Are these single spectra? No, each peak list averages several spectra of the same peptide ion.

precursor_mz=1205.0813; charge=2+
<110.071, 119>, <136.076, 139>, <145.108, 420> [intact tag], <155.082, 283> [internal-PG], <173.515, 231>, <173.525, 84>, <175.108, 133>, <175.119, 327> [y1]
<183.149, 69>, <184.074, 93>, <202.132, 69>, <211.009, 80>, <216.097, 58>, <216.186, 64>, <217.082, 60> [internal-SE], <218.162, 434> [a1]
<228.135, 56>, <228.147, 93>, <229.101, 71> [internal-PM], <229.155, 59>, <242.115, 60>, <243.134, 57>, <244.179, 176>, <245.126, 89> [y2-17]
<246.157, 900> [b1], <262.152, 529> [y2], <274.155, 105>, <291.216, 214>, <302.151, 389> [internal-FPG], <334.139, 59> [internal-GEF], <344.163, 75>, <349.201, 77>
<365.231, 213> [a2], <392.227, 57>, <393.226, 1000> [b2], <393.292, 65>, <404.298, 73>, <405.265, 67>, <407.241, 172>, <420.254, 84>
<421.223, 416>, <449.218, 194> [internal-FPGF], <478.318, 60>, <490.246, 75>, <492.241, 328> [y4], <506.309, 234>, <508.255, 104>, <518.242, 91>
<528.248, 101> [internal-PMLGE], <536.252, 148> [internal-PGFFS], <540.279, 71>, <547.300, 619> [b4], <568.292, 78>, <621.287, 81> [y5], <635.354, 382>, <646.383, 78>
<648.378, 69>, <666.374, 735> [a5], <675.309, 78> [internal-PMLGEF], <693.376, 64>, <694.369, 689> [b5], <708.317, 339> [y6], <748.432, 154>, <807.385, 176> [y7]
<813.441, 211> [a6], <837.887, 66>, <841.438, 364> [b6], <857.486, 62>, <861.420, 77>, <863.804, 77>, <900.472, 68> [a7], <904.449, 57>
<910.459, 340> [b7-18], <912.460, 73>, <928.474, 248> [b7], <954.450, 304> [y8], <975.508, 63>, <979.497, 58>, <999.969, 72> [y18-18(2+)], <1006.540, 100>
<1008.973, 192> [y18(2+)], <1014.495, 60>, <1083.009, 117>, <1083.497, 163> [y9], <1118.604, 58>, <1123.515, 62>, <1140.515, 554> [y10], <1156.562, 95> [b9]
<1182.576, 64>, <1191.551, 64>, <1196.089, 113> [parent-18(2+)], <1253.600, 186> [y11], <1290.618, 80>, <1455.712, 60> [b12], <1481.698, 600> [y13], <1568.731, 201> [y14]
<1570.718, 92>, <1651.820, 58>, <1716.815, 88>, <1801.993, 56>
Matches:
  [+144.1021]-TFPGFFSPMLGEFVSETESR | 99%
Mods: an iTRAQ 4-plex tag on the N-terminus; Formula: C108[13C]3H161N24[15N]O33S; Bonds covered: 16 of 19; Order not fixed by the main ion series: P3-G4, P8-M9, T17-E18

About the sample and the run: The sample analysed here came from Plasmodium falciparum. The experiment used HCD for fragmentation.